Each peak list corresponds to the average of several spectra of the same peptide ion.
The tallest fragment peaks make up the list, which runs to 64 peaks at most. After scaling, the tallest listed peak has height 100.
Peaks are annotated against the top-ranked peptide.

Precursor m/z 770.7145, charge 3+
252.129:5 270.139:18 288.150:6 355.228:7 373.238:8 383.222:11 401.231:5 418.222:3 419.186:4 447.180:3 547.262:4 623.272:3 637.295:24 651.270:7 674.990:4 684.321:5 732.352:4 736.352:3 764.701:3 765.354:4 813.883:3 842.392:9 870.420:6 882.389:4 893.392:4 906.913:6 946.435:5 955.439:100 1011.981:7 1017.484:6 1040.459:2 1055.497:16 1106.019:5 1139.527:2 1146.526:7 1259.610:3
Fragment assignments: 418.22 [y4], 547.26 [y5 +E], 684.32 [y6 +H], 870.42 [y8 +VS], 1017.48 [y9 +F], 1146.53 [y10 +E], 1259.61 [y11 +I], 732.35 [y13(2+) +GF], 813.88 [y14(2+) +Y], 842.39 [y15(2+) +G], 906.91 [y16(2+) +E], 955.44 [y17(2+) +P], 1011.98 [y18(2+) +L], 674.99 [y18(3+)], 1055.50 [y19(2+) +S], 1106.02 [y20(2+) +T], 288.15 [b3 +VTS], 401.23 [b4 +L], 946.44 [y17-18(2+)], 270.14 [b3-18], 383.22 [b4-18], 373.24 [a4], 764.70 [precursor-18(3+)], 447.18 [internal-PEGY], 651.27 [internal-PEGYGF]
Candidate: VTSLPEGYGFIEFVSHEAAEK - 0.99
Molecular formula: C106H156N24O34; Theoretical neutral mass: 2309.1216 Da; Cleavages seen: 15 of 20; Order taken from the database: G9-F10, V14-S15, A18-K21

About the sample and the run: Origin (species): Zea mays. The spectra were recorded with CID fragmentation.